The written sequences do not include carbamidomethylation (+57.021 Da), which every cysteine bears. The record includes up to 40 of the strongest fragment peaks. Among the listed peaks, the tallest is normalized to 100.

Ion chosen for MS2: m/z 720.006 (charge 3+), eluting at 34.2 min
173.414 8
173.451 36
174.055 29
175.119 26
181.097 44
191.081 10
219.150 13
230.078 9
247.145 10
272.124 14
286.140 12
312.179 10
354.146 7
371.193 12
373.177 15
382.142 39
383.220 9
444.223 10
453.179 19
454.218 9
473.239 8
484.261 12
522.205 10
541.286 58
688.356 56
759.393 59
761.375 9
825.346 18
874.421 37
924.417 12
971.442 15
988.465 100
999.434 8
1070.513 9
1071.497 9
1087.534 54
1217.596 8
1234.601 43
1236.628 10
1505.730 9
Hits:
- YW[Dioxidation]ASLGDVFVNDAFGTAHR (prob. 90%)
Share of listed intensity explained: 76% | Protein: Phosphoglycerate kinase (pgk, Q8RFN7) | Position in protein: 137-155 | Precursor neutral mass: 2156.996 Da
Peak identities: [(175.119, "y1"), (219.150, "int. VF-CO"), (230.078, "int. ND"), (247.145, "int. VF"), (272.124, "int. GDV"), (286.140, "int. LGD"), (312.179, "y2"), (354.146, "a2"), (371.193, "y7-H2O++"), (382.142, "b2"), (383.220, "y3"), (453.179, "b3"), (484.261, "y4"), (522.205, "b4-H2O"), (541.286, "y5"), (688.356, "y6"), (759.393, "y7"), (825.346, "b7"), (874.421, "y8"), (924.417, "b8"), (971.442, "y9-NH3"), (988.465, "y9"), (1070.513, "y10-NH3"), (1087.534, "y10"), (1234.601, "y11"), (1505.730, "y14")]

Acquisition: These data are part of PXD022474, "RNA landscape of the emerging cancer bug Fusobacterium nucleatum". Sample origin: Fusobacterium nucleatum subsp. nucleatum ATCC 23726. Experimental condition: strain: ATCC 23726. The proteins were cleaved with trypsin. Acquisition: HCD on Orbitrap Fusion.